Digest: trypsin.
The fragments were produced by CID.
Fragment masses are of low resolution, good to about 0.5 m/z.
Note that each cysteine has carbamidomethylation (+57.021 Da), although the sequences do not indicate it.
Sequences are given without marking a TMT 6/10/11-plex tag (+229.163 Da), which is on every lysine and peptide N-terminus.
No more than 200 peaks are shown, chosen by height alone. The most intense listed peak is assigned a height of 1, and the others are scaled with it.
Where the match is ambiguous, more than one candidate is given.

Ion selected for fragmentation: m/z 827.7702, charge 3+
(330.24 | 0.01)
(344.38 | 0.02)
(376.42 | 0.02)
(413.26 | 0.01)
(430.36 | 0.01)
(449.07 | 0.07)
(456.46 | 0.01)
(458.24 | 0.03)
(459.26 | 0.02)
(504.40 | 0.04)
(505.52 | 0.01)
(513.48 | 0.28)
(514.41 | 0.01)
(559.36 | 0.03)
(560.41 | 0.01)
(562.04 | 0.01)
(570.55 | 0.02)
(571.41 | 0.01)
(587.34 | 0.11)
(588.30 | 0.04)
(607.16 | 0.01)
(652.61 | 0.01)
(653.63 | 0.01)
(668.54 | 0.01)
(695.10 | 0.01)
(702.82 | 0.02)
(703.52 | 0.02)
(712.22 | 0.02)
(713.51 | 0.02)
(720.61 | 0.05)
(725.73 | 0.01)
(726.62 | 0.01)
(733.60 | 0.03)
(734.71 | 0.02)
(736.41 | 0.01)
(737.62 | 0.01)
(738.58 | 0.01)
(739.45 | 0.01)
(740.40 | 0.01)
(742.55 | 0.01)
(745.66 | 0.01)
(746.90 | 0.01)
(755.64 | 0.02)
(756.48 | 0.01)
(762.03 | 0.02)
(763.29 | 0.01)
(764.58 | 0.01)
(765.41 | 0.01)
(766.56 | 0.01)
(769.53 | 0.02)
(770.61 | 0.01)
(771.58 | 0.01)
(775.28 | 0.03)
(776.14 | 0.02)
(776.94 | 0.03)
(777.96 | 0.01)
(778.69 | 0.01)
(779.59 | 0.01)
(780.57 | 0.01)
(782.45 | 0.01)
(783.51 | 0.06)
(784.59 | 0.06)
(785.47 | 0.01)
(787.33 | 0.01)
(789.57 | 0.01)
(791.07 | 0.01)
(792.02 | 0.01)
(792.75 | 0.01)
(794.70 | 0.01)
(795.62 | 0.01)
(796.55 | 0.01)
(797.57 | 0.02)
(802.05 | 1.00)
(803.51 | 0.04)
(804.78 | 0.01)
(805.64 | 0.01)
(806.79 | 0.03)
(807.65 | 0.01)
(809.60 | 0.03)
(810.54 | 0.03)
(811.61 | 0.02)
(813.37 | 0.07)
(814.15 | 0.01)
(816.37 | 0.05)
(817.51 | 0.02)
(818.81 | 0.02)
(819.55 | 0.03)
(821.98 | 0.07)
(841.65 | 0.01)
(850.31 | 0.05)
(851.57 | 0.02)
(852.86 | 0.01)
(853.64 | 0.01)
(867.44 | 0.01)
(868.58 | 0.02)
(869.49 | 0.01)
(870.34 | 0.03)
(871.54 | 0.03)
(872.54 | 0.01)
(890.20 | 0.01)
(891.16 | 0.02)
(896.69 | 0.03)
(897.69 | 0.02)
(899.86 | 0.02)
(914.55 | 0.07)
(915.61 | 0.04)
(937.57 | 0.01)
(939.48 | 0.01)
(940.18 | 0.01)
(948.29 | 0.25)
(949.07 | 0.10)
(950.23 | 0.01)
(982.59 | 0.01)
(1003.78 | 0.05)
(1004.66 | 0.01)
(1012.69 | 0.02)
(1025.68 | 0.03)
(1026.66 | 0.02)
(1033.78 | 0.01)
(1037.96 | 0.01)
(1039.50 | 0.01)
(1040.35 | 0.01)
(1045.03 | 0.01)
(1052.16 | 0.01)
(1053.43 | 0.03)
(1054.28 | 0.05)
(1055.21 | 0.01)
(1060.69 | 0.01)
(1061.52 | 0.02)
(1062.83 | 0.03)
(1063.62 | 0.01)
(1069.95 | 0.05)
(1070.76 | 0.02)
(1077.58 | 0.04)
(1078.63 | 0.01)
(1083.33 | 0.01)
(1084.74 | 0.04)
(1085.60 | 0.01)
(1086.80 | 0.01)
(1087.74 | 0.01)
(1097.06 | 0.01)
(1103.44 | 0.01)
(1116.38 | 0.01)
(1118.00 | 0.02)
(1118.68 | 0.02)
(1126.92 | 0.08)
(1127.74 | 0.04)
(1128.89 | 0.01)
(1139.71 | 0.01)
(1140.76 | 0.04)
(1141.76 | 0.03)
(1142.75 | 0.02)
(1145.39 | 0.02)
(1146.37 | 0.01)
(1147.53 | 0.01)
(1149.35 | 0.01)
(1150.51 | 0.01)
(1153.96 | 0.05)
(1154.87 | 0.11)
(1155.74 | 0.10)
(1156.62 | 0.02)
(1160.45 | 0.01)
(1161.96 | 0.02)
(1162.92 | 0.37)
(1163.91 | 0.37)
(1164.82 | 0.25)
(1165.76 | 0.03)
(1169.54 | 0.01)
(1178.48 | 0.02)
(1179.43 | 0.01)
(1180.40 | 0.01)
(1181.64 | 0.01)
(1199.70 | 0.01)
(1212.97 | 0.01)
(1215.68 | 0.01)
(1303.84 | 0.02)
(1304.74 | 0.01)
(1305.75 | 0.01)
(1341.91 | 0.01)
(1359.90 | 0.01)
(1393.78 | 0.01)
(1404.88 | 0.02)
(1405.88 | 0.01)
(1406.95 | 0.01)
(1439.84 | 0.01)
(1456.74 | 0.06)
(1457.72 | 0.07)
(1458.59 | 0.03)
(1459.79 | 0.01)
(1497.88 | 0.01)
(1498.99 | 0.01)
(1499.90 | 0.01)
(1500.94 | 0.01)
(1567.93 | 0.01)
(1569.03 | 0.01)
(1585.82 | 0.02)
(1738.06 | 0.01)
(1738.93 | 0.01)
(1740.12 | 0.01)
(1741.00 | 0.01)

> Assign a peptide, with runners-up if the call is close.
NNEPVMYTYDEYKK
Confidence: very high

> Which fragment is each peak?
376.42 is y1; 458.24 is b2; 513.48 is y4²⁺; 559.36 is a3; 587.34 is b3; 588.30 is b3 isotope; 733.60 is y2; 734.71 is y2 isotope; 783.51 is b5; 850.31 is y9²⁺; 896.69 is y3; 897.69 is y3 isotope; 914.55 is b6; 915.61 is b6 isotope; 948.29 is y11²⁺; 1012.69 is y12²⁺; 1025.68 is y4; 1026.66 is y4 isotope; 1077.58 is b7; 1078.63 is b7 isotope; 1140.76 is y5; 1141.76 is y5 isotope; 1303.84 is y6; 1304.74 is y6 isotope; 1456.74 is b10; 1457.72 is b10 isotope; 1585.82 is b11

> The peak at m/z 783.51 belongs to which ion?
mz=783.51; ion=b5; description=the first 5 residues (NNEPV), charge 1+

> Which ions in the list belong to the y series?
y1, y2, y3, y4, y5, y6, y9, y11 and y12.